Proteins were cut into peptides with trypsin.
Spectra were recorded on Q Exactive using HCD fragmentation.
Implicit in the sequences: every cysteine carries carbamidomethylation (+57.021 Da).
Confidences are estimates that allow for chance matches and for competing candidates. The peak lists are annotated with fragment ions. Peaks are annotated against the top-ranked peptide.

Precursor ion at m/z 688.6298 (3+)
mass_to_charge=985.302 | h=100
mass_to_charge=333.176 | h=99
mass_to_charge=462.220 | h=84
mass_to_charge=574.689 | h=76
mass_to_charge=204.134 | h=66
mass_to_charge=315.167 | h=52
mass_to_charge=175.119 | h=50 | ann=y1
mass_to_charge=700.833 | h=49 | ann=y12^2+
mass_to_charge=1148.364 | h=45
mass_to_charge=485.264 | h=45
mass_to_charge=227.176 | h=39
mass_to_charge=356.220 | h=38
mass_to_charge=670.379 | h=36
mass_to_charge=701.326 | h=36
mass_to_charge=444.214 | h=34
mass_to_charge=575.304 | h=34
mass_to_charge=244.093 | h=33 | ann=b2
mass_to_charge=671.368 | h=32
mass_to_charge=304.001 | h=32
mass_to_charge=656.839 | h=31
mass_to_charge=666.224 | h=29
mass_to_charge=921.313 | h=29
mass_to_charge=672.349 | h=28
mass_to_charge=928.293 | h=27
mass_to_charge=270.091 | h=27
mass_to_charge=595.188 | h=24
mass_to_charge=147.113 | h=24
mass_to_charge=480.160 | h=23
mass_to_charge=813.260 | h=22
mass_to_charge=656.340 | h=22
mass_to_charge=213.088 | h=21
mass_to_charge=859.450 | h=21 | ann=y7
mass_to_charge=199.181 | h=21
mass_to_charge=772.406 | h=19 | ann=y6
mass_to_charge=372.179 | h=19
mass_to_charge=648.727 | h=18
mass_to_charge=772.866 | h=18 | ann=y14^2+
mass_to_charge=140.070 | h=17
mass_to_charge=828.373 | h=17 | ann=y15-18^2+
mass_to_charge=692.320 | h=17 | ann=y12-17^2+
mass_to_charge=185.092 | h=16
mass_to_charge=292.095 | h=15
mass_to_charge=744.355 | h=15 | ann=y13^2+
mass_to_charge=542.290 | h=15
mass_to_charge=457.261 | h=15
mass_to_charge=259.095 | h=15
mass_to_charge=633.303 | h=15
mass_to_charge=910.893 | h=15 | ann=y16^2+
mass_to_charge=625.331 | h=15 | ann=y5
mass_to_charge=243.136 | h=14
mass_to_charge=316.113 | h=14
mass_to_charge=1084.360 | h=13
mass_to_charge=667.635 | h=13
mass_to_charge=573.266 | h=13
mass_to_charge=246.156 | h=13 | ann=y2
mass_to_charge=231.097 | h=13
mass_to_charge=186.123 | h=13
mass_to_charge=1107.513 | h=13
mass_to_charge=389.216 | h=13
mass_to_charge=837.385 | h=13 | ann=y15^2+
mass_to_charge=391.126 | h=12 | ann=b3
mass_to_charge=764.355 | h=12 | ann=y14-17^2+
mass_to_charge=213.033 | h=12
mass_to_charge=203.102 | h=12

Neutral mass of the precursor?
Take the m/z, subtract 1.00728, multiply what remains by 3, and you get 2062.868 Da.

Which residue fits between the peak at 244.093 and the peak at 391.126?
Observed difference: 147.033. Matching residue: methionine (M) with oxidation. Residue mass: 147.035.

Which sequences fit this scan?
DQM[Oxidation]EGSPNNSESFEHLAR 99%

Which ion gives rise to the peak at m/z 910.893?
Peak at m/z 910.893, assigned y16^2+: the last 16 residues (MEGSPNNSESFEHLAR), charge 2+.

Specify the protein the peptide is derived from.
Proline rich coiled-coil 2C (PRRC2C, G3X6B2), residues 780 to 797.